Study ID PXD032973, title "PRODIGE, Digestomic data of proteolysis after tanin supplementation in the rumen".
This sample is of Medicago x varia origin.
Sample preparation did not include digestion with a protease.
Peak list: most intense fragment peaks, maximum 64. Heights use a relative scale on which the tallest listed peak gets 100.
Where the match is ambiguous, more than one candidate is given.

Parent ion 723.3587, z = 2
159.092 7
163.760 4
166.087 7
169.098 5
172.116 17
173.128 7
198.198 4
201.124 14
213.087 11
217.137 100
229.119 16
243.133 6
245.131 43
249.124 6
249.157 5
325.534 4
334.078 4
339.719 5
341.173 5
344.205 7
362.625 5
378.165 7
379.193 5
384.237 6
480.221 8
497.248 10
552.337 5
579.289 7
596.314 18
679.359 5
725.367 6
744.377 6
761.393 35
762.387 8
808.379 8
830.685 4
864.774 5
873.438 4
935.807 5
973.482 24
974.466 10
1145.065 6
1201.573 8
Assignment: MIVEPDQRVPDF (very strong, 99%)
Modifications: none
Elemental formula: C64H100N16O20S
Intensity explained: 64%
Backbone bonds with an ion: 6 of 11
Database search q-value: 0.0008
Precursor neutral mass: 1444.703 Da
Order not shown by the fragments: M1-I2, P5-D6, Q7-V9, P10-D11
Identified fragments:
159.092 7 n/a
163.760 4 n/a
166.087 7 y1
169.098 5 n/a
172.116 17 n/a
173.128 7 n/a
198.198 4 n/a
201.124 14 int VE-CO
213.087 11 int PD
217.137 100 a2
229.119 16 int VE
243.133 6 n/a
245.131 43 b2
249.124 6 n/a
249.157 5 n/a
325.534 4 n/a
334.078 4 n/a
339.719 5 n/a
341.173 5 n/a
344.205 7 b3
362.625 5 n/a
378.165 7 y3
379.193 5 n/a
384.237 6 int QRV
480.221 8 n/a
497.248 10 int PDQR
552.337 5 n/a
579.289 7 n/a
596.314 18 int PDQRV
679.359 5 n/a
725.367 6 n/a
744.377 6 y6-NH3
761.393 35 y6
762.387 8 n/a
808.379 8 n/a
830.685 4 n/a
864.774 5 n/a
873.438 4 n/a
935.807 5 n/a
973.482 24 y8
974.466 10 n/a
1145.065 6 n/a
1201.573 8 y10